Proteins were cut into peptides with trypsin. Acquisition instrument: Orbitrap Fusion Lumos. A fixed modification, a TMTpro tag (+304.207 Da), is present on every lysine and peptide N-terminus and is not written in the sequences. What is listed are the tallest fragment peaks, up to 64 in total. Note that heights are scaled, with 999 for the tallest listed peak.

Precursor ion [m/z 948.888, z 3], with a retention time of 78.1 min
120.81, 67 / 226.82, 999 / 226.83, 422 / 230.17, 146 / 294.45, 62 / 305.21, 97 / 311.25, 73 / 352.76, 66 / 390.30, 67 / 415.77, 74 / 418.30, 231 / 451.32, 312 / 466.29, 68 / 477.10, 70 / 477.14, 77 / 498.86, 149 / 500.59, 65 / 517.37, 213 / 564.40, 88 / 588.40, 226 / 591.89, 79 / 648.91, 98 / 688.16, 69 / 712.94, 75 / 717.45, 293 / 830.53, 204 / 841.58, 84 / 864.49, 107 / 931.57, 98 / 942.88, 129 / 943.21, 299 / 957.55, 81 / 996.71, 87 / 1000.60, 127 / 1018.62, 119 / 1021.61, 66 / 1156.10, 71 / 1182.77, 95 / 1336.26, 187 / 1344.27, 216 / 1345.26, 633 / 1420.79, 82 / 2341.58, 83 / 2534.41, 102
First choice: LVAEITSVSSQ(deam)QNADKLK
Probability correct: 0.90
Also possible: n/a
PTMs: deamidation on Q11
Calculated monoisotopic mass: 2843.6426 Da
Matched intensity: 48%
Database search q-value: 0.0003
Source protein: Lipoprotein (Bd0415, Q6MQP5)
Protein's organism: Bdellovibrio bacteriovorus
Measured neutral mass: 2843.642 Da
Residues whose order the peaks leave open: S9-Q11, A14-D15
Peak annotations: 451.32 [y1]; 943.21 [p-NH3^3+]; 717.45 [b4]; 418.30 [b1]; 588.40 [b3]; 517.37 [b2]; 830.53 [b5]; 498.86 [y3^2+]; 942.88 [p-H2O^3+]; 1000.60 [b7-H2O]; 1018.62 [b7]; 864.49 [y10^2+]; 931.57 [b6]; 648.91 [y6^2+]; 305.21 [tag ion]; 1182.77 [y5]; 564.40 [y2]; 996.71 [y3]; 1420.79 [b11]; 957.55 [y12^2+]; 591.89 [y5^2+]; 712.94 [y7^2+]; 390.30 [a1]